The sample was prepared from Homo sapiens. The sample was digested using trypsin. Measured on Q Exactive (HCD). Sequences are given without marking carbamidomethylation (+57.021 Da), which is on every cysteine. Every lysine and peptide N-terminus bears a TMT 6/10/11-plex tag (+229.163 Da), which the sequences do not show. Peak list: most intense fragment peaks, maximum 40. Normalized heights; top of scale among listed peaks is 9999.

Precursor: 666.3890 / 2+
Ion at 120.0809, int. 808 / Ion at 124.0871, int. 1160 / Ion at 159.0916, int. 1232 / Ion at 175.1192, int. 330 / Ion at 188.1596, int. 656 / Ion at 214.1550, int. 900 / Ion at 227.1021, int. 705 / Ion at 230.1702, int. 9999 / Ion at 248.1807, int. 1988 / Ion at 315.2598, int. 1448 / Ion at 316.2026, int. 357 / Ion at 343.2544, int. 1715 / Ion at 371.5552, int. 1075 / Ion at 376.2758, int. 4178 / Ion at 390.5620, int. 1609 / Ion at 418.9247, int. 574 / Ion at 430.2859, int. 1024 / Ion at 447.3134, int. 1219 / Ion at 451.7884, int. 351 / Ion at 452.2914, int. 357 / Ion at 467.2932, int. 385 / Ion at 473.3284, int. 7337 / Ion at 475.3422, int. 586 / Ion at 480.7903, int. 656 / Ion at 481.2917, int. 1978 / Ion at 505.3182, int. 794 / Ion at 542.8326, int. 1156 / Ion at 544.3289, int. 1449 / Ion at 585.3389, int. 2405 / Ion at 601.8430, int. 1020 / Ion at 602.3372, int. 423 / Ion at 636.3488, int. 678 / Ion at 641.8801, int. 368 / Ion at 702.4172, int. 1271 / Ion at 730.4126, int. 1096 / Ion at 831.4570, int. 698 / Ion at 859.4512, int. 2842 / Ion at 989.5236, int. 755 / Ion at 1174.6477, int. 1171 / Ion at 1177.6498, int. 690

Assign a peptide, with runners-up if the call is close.
LSNWEPK
Estimated confidence: 0.99

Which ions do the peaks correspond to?
159.0916 W immonium | 227.1021 internal EP | 230.1702 intact tag | 315.2598 a1 | 343.2544 b1 | 376.2758 y1 | 430.2859 b2 | 473.3284 y2 | 544.3289 b3 | 585.3389 y3-NH3 | 702.4172 a4 | 730.4126 b4 | 831.4570 a5 | 859.4512 b5 | 989.5236 y6

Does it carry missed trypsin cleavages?
Missed sites: 0.

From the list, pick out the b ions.
b1, b2, b3, b4 and b5.

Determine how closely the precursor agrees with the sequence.
The m/z calculates to 666.3898, so the error is -1.2 ppm.

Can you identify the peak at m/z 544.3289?
At m/z 544.3289 the ion is b3, which denotes the first 3 residues (LSN), charge 1+.